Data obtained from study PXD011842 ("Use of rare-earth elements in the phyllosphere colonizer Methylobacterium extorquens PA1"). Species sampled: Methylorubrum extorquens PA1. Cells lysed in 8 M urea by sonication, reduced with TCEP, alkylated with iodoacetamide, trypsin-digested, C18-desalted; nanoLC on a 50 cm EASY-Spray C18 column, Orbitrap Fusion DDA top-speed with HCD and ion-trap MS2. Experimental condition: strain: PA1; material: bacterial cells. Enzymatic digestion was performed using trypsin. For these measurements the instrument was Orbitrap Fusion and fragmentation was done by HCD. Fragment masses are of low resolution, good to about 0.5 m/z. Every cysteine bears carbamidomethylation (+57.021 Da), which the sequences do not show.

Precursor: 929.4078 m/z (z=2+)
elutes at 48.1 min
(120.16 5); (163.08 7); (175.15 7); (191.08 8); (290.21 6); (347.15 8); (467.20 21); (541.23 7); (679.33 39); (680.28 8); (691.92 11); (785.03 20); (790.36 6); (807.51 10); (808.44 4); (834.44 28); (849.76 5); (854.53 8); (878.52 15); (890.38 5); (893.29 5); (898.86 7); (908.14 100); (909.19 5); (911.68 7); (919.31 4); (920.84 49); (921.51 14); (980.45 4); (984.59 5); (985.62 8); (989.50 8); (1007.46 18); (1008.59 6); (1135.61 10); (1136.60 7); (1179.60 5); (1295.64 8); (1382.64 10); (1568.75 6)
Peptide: (carb)-FVGESCKEAQPDYER
Certainty: 0.90
Not ruled out: none close
Mods: carbamylation on the N-terminus; Monoisotopic mass: 1856.7999 Da; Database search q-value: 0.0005; Precursor neutral mass: 1856.801 Da
Fragment assignments:
immonium F	120.16
a1	163.08
y1	175.15
b1	191.08
b2	290.21
b3	347.15
y3	467.20
y5	679.33
y5 M+1	680.28
y11++	691.92
y13++	785.03
y6-NH3	790.36
y6	807.51
y6 M+1	808.44
y14++ or b7-NH3	834.44
y7	878.52
precursor-H2O++	920.84
b8	980.45
y8-H2O	989.50
y8	1007.46
y8 M+1	1008.59
y9	1135.61
y9 M+1	1136.60
b10	1179.60
y10	1295.64
y11	1382.64
y13	1568.75